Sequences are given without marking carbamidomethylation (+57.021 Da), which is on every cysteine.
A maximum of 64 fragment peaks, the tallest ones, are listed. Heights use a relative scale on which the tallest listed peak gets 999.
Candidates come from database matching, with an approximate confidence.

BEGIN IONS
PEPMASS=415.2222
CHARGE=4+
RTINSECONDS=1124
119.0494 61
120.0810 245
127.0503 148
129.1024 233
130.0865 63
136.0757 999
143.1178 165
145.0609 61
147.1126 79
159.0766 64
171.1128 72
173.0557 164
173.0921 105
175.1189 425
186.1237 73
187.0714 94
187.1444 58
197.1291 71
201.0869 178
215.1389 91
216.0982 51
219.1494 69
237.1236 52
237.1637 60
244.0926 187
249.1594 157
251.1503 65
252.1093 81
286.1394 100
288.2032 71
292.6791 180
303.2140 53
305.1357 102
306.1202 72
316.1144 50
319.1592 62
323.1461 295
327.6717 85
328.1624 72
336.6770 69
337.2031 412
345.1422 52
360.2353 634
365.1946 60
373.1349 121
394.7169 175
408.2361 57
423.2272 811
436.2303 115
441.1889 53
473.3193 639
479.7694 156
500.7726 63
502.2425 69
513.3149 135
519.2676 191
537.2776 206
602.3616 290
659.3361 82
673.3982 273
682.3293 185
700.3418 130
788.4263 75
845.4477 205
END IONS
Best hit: ANHLTYLGDAEIGKR (99%)
Modified residues: none | Molecular formula: C72H116N22O23 | Calculated monoisotopic mass: 1656.8584 Da | Precursor mass error: +0.8 ppm | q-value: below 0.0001 | From protein: Bifunctional protein GlmU (glmU, B6EHG2) | Species: Aliivibrio salmonicida
Matched peaks:
imm. Y	136.0757
internal LG-CO	143.1178
internal GD-CO	145.0609
internal DA-CO	159.0766
internal LG	171.1128
internal GD	173.0557
internal AE-CO	173.0921
y1	175.1189
internal GK	186.1237
internal DA	187.0714
internal LT-CO	187.1444
internal LT-H2O	197.1291
internal AE	201.0869
internal LT	215.1389
y4++	237.1637
internal GDA	244.0926
internal HL	251.1503
internal NH	252.1093
internal LGD	286.1394
y5-H2O++	292.6791
y2	303.2140
b3-H2O	305.1357
b3-NH3	306.1202
internal DAE	316.1144
b3	323.1461
y6++	337.2031
y3	360.2353
internal NHL	365.1946
internal GDAE	373.1349
y7++	394.7169
a4	408.2361
y8++	423.2272
b4	436.2303
y4	473.3193
y9++	479.7694
b5-H2O	519.2676
b5	537.2776
y5	602.3616
y6	673.3982
b6-H2O	682.3293
b6	700.3418
y7	788.4263
y8	845.4477

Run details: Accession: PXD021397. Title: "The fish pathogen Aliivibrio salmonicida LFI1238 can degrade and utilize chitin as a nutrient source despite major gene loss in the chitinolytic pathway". The sample was sourced from Aliivibrio salmonicida LFI1238. Sample conditions: strain: LFI1238; medium: minimal medium with 1% beta-chitin as sole carbon source; time: mid-exponential phase. The protease here was trypsin. Fragmentation: HCD; instrument: Q Exactive.